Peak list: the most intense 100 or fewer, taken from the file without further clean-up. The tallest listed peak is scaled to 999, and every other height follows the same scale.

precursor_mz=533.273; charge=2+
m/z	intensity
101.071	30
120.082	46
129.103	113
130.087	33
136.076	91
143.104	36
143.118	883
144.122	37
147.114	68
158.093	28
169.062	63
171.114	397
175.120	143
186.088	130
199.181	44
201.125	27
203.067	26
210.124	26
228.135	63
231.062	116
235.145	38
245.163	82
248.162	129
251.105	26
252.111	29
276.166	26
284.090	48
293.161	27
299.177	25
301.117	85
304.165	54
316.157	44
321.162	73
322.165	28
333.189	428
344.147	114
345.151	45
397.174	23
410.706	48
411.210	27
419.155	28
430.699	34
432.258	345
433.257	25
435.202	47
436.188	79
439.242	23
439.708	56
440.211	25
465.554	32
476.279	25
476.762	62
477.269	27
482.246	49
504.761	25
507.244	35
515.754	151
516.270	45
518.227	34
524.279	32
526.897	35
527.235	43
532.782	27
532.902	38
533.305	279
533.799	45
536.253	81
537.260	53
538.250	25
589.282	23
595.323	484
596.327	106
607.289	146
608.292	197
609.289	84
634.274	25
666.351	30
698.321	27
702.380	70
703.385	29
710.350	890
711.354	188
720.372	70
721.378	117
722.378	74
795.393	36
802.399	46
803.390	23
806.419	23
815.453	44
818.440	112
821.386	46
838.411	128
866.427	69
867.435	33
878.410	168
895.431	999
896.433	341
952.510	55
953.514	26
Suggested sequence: GLGQDYVGTR
Conf.: 99%
PTMs: none; Elemental formula: C45H72N14O16; Intensity explained: 61%; Bonds covered: 9 of 9; Observed mass: 1064.531 Da; Order not shown by the fragments: none
Interpreted peaks:
m/z 895.431: y8
m/z 710.350: y6
m/z 143.118: a2
m/z 595.323: y5
m/z 333.189: y3
m/z 171.114: b2
m/z 432.258: y4
m/z 896.433: y8+i
m/z 711.354: y6+i
m/z 878.410: y8-NH3
m/z 175.120: y1
m/z 186.088: internal GQ
m/z 838.411: y7
m/z 596.327: y5+i
m/z 136.076: immonium Y
m/z 301.117: internal GQD
m/z 228.135: b3
m/z 439.708: y8-NH3²⁺
m/z 410.706: y7-H2O²⁺
m/z 821.386: y7-NH3
m/z 144.122: a2+i
m/z 101.071: immonium Q
m/z 158.093: y1-NH3
m/z 411.210: y7-H2O²⁺+i
m/z 276.166: y2
m/z 210.124: b3-H2O
m/z 504.761: y9²⁺
m/z 440.211: y8-NH3²⁺+i

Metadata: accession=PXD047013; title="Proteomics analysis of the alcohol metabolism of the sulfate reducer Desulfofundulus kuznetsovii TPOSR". The sample was prepared from Desulfofundulus sp. TPOSR. The sample: strain: TPOSR (DSM 110707); genome: GCF_011393055.1; material: cells; treatment: lactate (20 mM) as electron donor; time: mid-exponential phase. Digestion enzyme: trypsin. Mass spectrometer Orbitrap Exploris 480, fragmentation HCD.